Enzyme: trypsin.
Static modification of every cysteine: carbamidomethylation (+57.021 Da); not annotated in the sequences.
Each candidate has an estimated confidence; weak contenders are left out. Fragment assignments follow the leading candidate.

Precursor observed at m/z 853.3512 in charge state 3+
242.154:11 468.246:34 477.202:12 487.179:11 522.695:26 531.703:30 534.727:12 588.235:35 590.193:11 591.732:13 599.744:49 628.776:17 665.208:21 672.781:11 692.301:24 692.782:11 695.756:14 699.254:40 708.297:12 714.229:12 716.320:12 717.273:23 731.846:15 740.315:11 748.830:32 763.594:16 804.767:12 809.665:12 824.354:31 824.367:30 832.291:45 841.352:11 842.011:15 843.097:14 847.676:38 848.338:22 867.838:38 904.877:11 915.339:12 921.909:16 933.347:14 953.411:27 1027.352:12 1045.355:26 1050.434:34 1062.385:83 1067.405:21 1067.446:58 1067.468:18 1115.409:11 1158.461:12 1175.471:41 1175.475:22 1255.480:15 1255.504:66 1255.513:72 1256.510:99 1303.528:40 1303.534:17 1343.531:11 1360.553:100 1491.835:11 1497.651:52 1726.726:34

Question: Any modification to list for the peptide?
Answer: Yes. Modification(s): phosphorylation on Y16.

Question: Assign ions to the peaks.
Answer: {"468.246": "y4+", "824.354": "y6+", "953.411": "y7+", "477.202": "y7++", "1067.446": "y8+", "599.744": "y9++", "1255.504": "y10+", "748.830": "y12++", "1726.726": "y14+", "1158.461": "y19++", "487.179": "b4+", "588.235": "b5+", "717.273": "b6+", "832.291": "b7+", "933.347": "b8+", "1062.385": "b9+", "1175.471": "b10+", "1303.528": "b11+", "1360.553": "b12+", "1050.434": "y8-NH3+", "740.315": "y12-NH3++", "699.254": "b6-H2O+", "915.339": "b8-H2O+", "1045.355": "b9-NH3+", "1343.531": "b12-NH3+", "847.676": "precursor-NH3+++", "1256.510": "y10+ 13C"}

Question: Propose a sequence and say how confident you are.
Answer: NQDETEDTELQGMNEY(+79.97)LSSFK (almost certain, 99%)

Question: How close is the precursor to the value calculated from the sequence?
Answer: The expected m/z is 853.3474, making the error +4.5 ppm.

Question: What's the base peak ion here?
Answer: Ion: b12+. m/z: 1360.553. Corresponds to the first 12 residues (NQDETEDTELQG), charge 1+.

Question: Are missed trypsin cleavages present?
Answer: No, none.